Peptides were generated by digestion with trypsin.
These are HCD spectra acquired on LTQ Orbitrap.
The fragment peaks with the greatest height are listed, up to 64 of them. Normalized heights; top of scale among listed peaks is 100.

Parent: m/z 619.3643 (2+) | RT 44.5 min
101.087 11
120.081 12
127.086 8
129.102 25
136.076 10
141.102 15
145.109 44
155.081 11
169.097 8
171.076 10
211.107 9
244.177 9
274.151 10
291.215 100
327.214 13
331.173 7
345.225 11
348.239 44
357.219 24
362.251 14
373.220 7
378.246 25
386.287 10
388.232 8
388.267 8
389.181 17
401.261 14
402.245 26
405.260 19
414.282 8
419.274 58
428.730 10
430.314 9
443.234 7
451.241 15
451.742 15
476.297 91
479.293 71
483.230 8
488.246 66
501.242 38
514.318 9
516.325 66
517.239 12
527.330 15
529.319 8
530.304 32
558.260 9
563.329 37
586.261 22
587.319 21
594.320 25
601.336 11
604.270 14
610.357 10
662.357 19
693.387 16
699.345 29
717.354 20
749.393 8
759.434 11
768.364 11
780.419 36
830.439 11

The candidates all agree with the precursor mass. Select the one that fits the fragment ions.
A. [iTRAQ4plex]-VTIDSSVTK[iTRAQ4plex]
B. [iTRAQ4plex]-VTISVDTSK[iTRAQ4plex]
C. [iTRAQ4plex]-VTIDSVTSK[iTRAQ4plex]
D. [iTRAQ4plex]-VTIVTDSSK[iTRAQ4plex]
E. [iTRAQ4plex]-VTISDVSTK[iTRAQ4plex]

The peptide is [iTRAQ4plex]-VTISVDTSK[iTRAQ4plex] (B).

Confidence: confident
What each peak is: y1 (291.215), y2 (378.246), y3 (479.293), y4 (594.320), y5 (693.387), y6 (780.419), b1 (244.177), b2 (345.225), b6 (759.434), b2-H2O (327.214), b4-H2O (527.330), a3 (430.314), p-H2O^2 (610.357), cleaved tag (145.109)